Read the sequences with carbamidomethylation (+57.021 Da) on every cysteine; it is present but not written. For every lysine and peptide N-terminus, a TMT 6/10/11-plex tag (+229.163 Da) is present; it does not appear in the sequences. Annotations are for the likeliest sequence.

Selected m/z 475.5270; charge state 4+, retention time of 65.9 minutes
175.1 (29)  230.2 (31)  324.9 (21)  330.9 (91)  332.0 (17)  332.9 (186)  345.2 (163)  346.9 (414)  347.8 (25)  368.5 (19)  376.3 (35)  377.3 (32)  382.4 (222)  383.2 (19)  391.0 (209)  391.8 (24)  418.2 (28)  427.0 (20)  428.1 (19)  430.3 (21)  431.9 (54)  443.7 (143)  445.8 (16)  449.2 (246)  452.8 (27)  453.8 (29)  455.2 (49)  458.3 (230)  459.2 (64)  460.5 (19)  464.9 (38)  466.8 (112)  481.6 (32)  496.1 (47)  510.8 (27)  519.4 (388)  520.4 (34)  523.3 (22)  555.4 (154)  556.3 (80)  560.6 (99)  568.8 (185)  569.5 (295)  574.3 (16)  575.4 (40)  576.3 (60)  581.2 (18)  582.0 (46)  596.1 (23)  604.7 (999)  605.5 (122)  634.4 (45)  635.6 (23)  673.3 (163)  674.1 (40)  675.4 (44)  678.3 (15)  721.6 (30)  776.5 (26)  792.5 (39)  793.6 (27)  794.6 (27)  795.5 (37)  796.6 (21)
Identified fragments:
m/z 175.1: y1 +R
m/z 391.0: y4 2+ +TFK
m/z 519.4: y6 2+ +QE
m/z 568.8: y7 2+ +V
m/z 604.7: y8 2+ +A
m/z 673.3: y9 2+ +H
m/z 449.2: y9 3+
m/z 721.6: y10 2+ +P
m/z 345.2: b1 +D
m/z 458.3: b2 +L
m/z 555.4: b3 +P
m/z 382.4: b5 2+ +HA
m/z 431.9: b6 2+ +V
m/z 430.3: a2
m/z 346.9: b4 2+ or y6 3+
m/z 459.2: b2 isotope
Possible sequences:
  DLPHAVQETFKR [very high, 99%]
Share of listed intensity explained: 61%; Backbone bonds with an ion: 8 of 11; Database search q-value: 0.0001; Source protein: Retinoblastoma-associated protein (RB1, P06400); Protein positions: 730-741; Neutral mass: 1898.079 Da; Stretches of unproven order: Q7-E8, T9-K11

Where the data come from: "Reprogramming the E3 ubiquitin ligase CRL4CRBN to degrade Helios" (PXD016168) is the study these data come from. This one is from Homo sapiens. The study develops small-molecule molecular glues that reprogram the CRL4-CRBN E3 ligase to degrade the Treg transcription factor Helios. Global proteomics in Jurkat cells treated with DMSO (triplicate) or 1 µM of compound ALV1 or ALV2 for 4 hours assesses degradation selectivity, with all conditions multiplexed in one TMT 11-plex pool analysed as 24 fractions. Experimental condition: run type: fraction series; strain: Jurkat; material: cells; health: T-cell acute lymphoblastic leukemia cell line; time: 4 hours; tmt channels: vehicle (DMSO) x3, ALV1 1 µM, ALV2 1 µM; fraction: 21. Enzyme: trypsin. Recorded with CID fragmentation (instrument: Orbitrap Fusion Lumos). Fragment m/z values are accurate only to about 0.5.